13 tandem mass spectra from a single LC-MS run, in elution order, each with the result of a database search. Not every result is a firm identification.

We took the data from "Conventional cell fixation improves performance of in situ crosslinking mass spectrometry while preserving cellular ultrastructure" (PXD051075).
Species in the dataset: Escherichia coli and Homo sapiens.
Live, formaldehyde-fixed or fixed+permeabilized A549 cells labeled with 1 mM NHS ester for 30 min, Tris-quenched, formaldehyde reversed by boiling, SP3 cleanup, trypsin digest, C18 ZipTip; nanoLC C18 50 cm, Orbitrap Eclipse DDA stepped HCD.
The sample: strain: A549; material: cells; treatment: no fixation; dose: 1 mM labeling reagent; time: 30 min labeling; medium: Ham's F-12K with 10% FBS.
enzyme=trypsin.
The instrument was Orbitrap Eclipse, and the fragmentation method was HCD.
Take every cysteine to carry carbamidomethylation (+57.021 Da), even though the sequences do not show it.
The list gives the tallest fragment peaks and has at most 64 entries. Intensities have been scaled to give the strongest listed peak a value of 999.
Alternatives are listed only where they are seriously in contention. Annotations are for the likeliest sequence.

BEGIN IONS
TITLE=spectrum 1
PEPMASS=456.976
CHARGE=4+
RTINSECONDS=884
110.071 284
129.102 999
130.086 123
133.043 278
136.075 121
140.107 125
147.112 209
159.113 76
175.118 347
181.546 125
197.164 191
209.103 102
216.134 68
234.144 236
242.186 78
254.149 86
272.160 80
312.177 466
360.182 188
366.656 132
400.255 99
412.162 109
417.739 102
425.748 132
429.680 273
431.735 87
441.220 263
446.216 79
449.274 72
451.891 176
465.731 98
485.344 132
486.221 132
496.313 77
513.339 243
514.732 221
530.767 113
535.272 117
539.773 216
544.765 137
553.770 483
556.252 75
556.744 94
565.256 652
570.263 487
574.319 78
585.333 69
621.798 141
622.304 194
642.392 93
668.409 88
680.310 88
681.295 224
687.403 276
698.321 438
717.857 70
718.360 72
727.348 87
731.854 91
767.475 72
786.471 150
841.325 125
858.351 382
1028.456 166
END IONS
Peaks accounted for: {"147.112": "y1", "234.144": "y2", "535.272": "y5", "622.304": "y6", "360.182": "y7++", "553.770": "b9++", "731.854": "b13++", "129.102": "y1-H2O", "130.086": "y1-NH3", "216.134": "y2-H2O", "209.103": "y4-NH3++", "544.765": "b9-H2O++", "486.221": "int. PSTAE", "110.071": "immonium H"}
Candidate sequences:
- EDDRISRPHPSTAESK (90%)
Probable second peptide in the scan: KITGLCQEEHR/3 at m/z 457.57, with y1 175.118, b2 242.186, y2 312.177, b4 400.255, y3 441.220, b5 513.339, y4 570.263, y5 698.321, y6 858.351, y8 1028.456

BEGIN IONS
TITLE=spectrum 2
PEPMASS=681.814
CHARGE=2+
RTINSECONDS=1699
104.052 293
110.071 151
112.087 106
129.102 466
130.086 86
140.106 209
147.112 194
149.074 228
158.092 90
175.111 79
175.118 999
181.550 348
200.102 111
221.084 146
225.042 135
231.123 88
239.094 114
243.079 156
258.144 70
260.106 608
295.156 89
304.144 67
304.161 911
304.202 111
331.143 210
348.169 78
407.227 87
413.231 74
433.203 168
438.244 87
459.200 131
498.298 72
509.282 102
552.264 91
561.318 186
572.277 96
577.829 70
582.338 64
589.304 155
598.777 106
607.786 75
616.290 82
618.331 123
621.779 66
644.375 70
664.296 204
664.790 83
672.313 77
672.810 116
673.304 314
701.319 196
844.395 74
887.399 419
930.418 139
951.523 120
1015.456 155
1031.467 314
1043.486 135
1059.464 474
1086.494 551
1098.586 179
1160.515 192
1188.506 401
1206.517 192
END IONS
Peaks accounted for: {"175.118": "y1", "304.161": "y2", "433.203": "y3", "589.304": "y4", "552.264": "y8++", "616.290": "y9++", "260.106": "b2", "331.143": "b3", "459.200": "b4", "930.418": "b7", "1059.464": "b8", "1188.506": "b9", "158.092": "y1-NH3", "572.277": "y4-NH3", "701.319": "y5-NH3", "887.399": "y6-NH3", "1015.456": "y7-NH3", "1086.494": "y8-NH3", "243.079": "b2-NH3", "1031.467": "a8", "1160.515": "a9", "672.810": "parent-H2O++", "673.304": "parent-NH3++", "200.102": "int. QA", "104.052": "immonium M", "112.087": "immonium R-NH3"}
Candidate sequences:
- MQAQWEREER (99%)

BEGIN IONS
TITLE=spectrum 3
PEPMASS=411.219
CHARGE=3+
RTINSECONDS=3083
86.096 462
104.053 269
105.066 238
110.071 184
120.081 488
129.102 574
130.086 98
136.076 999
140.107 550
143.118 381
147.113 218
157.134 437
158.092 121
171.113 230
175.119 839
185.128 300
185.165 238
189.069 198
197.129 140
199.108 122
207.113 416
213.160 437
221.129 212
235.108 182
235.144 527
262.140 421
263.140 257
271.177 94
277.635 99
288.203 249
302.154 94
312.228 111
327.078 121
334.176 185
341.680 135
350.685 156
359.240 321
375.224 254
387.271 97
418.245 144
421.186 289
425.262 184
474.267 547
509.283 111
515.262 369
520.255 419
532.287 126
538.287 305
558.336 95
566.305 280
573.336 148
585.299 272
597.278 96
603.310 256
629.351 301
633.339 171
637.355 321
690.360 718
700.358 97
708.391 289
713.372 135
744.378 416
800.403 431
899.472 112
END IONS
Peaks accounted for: {"175.119": "y1", "288.203": "y2", "359.240": "y3", "474.267": "y4", "603.310": "y5", "700.358": "y6", "350.685": "y6++", "418.245": "b4", "532.287": "b5", "158.092": "y1-NH3", "271.177": "y2-NH3", "585.299": "y5-H2O", "341.680": "y6-H2O++", "515.262": "b5-NH3", "86.096": "immonium L/I", "120.081": "immonium F"}
Candidate sequences:
- KAFANPEDALR (99%)
Probable second peptide in the scan: VAYVSFGPHAGK/3 at m/z 411.55, with y1 147.113, b2 171.113, b3 334.176, y5 509.283, y6 566.305, y7 713.372, y8 800.403, y9 899.472

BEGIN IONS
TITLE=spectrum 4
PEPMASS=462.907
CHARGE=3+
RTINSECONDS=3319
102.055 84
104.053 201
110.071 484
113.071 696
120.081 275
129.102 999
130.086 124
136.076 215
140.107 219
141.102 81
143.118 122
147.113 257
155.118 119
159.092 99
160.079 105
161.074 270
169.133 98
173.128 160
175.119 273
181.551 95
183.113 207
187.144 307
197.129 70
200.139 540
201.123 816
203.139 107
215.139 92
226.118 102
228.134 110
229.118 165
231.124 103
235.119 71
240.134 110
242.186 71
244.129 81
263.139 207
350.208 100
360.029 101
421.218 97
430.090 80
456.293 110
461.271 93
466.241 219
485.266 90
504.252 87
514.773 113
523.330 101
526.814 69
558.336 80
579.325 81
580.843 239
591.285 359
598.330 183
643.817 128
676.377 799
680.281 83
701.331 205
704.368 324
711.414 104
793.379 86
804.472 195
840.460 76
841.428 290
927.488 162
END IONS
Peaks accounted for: {"147.113": "y1", "461.271": "y4", "598.330": "y5", "711.414": "y6", "840.460": "y7", "927.488": "y8", "514.773": "y9++", "228.134": "b2", "129.102": "y1-H2O", "130.086": "y1-NH3", "200.139": "a2", "102.055": "immonium E", "104.053": "immonium M", "110.071": "immonium H"}
Candidate sequences:
- NLMTSEIHNTVK (99%)
Probable second peptide in the scan: DLDLKKPIYQR/3 at m/z 463.60, with y1 175.119, b2 229.118, y3 466.241, y4 579.325, y5 676.377, y6 804.472

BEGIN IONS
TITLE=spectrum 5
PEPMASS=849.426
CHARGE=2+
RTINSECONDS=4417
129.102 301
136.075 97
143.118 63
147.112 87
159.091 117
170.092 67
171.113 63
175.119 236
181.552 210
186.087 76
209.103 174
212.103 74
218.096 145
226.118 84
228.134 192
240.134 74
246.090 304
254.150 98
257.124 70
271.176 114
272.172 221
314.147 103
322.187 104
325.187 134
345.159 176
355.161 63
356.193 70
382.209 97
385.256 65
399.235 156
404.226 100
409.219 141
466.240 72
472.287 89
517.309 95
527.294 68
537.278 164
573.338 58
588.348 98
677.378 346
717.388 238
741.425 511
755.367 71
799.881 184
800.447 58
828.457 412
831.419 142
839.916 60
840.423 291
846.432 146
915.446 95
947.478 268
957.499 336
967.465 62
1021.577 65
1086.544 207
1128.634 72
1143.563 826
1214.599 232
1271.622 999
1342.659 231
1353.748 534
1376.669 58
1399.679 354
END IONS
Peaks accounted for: {"175.119": "y1", "272.172": "y2", "385.256": "y3", "472.287": "y4", "573.338": "y5", "741.425": "y7", "828.457": "y8", "957.499": "y9", "1086.544": "y10", "1143.563": "y11", "1214.599": "y12", "1271.622": "y13", "1342.659": "y14", "1399.679": "y15", "171.113": "b2", "228.134": "b3", "356.193": "b5", "755.367": "y17-H2O++", "409.219": "b6-H2O", "466.240": "b7-H2O", "537.278": "b8-H2O", "143.118": "a2", "840.423": "parent-H2O++", "186.087": "int. GAG", "257.124": "int. GAGA"}
Candidate sequences:
- GLGAGAGAGEESPATSLPR (99%)

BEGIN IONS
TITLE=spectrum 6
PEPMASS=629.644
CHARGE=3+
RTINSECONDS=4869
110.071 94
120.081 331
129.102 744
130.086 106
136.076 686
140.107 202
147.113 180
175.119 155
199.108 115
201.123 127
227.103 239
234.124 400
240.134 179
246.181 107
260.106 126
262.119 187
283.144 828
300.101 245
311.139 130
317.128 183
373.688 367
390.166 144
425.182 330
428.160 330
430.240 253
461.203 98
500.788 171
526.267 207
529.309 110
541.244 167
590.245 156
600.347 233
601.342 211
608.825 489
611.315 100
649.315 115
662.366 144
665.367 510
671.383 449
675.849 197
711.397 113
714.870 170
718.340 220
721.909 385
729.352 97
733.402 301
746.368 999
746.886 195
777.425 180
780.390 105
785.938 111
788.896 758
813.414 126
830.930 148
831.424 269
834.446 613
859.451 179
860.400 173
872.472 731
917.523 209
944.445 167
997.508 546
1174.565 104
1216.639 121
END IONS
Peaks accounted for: {"147.113": "y1", "649.315": "y6", "746.368": "y7", "373.688": "y7++", "859.451": "y8", "675.849": "y12++", "788.896": "y14++", "526.267": "y14+++", "311.139": "b2", "129.102": "y1-H2O", "130.086": "y1-NH3", "780.390": "y14-NH3++", "283.144": "a2", "390.166": "int. PEY", "461.203": "int. PEYA", "590.245": "int. PEYAE", "718.340": "int. PEYAEK", "120.081": "immonium F", "136.076": "immonium Y"}
Candidate sequences:
- YFPEYAEKIPGESTQK (90%)

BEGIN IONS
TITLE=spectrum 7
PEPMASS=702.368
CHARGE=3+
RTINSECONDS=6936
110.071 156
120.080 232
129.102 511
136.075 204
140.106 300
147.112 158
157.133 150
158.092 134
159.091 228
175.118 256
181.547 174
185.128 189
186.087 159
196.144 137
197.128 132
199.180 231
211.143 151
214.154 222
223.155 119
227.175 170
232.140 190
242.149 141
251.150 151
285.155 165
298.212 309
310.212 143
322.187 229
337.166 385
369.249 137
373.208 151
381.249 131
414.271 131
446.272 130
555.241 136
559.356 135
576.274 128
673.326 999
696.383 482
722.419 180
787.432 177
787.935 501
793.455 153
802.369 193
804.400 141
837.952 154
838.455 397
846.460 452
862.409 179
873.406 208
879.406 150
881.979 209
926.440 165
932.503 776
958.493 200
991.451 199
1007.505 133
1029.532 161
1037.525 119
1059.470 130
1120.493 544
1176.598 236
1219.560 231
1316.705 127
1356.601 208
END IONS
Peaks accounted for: {"175.118": "y1", "576.274": "y5", "673.326": "y6", "337.166": "y6++", "802.369": "y7", "873.406": "y8", "1059.470": "y10", "1356.601": "y13", "185.128": "b2", "298.212": "b3", "369.249": "b4", "158.092": "y1-NH3", "157.133": "a2", "310.212": "int. PLV", "381.249": "int. APLV", "555.241": "int. PEAGEA"}
Candidate sequences:
- ALLAPLVAPEAGEAEPGSQER (99%)

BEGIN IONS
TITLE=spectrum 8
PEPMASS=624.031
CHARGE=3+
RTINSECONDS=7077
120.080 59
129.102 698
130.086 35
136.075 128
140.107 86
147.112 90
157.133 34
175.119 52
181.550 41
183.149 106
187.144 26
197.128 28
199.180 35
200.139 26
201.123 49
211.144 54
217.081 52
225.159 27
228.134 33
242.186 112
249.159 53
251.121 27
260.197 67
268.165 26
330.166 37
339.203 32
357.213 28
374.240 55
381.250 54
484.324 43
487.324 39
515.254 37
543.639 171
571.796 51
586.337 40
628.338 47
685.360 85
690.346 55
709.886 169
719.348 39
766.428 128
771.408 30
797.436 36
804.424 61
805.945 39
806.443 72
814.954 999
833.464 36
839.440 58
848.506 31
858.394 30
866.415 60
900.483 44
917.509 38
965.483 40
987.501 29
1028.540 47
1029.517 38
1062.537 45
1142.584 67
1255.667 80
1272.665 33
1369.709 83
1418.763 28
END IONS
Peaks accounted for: {"147.112": "y1", "260.197": "y2", "374.240": "y3", "487.324": "y4", "1418.763": "y12", "709.886": "y12++", "766.428": "y13++", "814.954": "y14++", "543.639": "y14+++", "586.337": "y15+++", "242.186": "b2", "805.945": "b14++", "129.102": "y1-H2O", "130.086": "y1-NH3", "357.213": "y3-NH3", "806.443": "y14-NH3++", "225.159": "b2-NH3", "797.436": "b14-NH3++", "268.165": "int. PLG", "120.080": "immonium F"}
Candidate sequences:
- LKPLGEAEREFILNLK (90%)

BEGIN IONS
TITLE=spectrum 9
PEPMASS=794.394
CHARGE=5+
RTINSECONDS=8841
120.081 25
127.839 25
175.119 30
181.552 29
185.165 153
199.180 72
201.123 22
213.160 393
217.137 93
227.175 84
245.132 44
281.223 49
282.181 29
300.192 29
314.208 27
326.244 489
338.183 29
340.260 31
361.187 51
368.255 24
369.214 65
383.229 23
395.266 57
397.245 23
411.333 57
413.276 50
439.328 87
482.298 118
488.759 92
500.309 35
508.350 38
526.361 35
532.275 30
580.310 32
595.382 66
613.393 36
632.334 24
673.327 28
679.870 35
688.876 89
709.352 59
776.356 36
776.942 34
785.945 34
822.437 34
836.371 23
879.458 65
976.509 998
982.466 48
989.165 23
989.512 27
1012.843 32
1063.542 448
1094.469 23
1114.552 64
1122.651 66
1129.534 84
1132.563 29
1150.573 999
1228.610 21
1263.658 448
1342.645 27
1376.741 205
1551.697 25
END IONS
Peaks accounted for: {"836.371": "y8", "1094.469": "y11", "1551.697": "y16", "776.356": "y16++", "245.132": "b2", "217.137": "a2", "120.081": "immonium F"}
Candidate sequences:
- MIAETSSGGVAANDVIVHITLHSLPFGGVGNSGMGSYHGK (60%)
Probable second peptide in the scan: VLLLSSPGLEELYR/2 at m/z 794.95, with y1 175.119, b2 213.160, b3 326.244, y2 338.183, b4 439.328, b5 526.361, y4 580.310, b6 613.393, y5 709.352, y6 822.437, y7 879.458, y8 976.509, y9 1063.542, y10 1150.573, y11 1263.658, y12 1376.741

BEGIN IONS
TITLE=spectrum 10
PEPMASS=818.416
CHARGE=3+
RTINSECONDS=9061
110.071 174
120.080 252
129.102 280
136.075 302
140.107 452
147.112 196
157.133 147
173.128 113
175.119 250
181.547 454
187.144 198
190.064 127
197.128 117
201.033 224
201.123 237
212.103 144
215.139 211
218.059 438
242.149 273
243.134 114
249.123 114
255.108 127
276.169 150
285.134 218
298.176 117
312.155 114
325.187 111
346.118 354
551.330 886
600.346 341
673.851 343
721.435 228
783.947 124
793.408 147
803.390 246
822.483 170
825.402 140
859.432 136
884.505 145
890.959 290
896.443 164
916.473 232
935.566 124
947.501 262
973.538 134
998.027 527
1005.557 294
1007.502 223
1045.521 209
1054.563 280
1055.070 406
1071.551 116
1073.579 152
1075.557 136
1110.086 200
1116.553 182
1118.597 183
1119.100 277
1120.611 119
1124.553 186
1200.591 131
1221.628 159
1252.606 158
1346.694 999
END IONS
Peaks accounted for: {"147.112": "y1", "793.408": "y6", "1007.502": "y8", "1346.694": "y11", "673.851": "y11++", "890.959": "y15++", "947.501": "y16++", "998.027": "y17++", "1054.563": "y18++", "1118.597": "y19++", "218.059": "b2", "346.118": "b3", "129.102": "y1-H2O", "1110.086": "y19-NH3++", "190.064": "a2", "120.080": "immonium F", "1055.070": "y18++ M+1", "1119.100": "y19++ M+1"}
Candidate sequences:
- GCQLTITFSVPNKDVFQELEK (90%)

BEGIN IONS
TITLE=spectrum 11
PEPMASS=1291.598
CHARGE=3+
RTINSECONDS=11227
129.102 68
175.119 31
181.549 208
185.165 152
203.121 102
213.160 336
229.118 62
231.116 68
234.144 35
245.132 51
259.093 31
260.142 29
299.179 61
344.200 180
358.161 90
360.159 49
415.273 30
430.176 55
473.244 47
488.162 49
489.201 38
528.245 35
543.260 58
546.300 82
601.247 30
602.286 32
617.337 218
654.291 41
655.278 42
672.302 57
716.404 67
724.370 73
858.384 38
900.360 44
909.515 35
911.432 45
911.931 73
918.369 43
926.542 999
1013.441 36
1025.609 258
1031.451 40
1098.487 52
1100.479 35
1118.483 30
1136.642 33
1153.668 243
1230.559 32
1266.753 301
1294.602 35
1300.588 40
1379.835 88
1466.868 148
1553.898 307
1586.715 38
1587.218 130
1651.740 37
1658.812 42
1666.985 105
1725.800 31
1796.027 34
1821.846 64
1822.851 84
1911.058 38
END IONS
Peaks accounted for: {"234.144": "y2", "528.245": "y4", "724.370": "y6", "1230.559": "y10", "1821.846": "y15", "911.432": "y15++", "1586.715": "y26++", "213.160": "b2", "344.200": "b3", "185.165": "a2", "911.931": "y15++ M+1", "1587.218": "y26++ M+1", "1822.851": "y15 M+1"}
Candidate sequences:
- VLMVEEPSMNLEWLYGCPPPYHTFEEPVYMKS (90%)

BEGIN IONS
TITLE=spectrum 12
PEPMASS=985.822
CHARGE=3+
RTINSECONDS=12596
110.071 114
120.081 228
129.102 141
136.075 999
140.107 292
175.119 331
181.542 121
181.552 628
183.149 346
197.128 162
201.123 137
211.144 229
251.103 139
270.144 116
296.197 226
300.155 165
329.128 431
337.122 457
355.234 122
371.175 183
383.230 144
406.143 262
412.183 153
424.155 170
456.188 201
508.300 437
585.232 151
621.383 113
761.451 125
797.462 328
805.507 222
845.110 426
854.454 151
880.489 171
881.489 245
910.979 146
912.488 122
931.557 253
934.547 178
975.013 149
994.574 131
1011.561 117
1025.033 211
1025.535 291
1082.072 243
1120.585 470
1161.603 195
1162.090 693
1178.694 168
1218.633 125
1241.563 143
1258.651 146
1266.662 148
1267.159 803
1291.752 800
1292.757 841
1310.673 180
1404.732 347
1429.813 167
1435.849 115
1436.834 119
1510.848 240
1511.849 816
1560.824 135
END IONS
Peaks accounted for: {"175.119": "y1", "508.300": "y4", "621.383": "y5", "805.507": "y7", "934.547": "y8", "1291.752": "y11", "1025.033": "y17++", "1161.603": "y19++", "1266.662": "y21++", "337.122": "b2", "424.155": "b3", "406.143": "b3-H2O", "371.175": "int. PLC", "110.071": "immonium H", "120.081": "immonium F", "136.075": "immonium Y", "1025.535": "y17++ M+1", "1292.757": "y11 M+1"}
Candidate sequences:
- (ac)-MYSPLCLTQDEFHPFIEALLPHVR (45%)
- (ac)-MYSPICLTQDEFHPFIEALLPHVR (45%)

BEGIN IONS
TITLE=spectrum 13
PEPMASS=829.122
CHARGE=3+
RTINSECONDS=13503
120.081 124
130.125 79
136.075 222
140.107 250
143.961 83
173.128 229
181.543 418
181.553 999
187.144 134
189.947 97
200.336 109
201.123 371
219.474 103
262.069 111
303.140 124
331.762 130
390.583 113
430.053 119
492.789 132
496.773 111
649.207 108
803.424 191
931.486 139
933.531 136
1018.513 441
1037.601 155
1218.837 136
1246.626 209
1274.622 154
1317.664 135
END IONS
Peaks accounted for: {"803.424": "y8", "931.486": "y9", "1018.513": "y10", "1246.626": "y12", "1317.664": "y13", "201.123": "b2", "1037.601": "b11-H2O", "173.128": "a2"}
Candidate sequences:
- SLVTLGNVISALADLSQDAANTLAK (90%)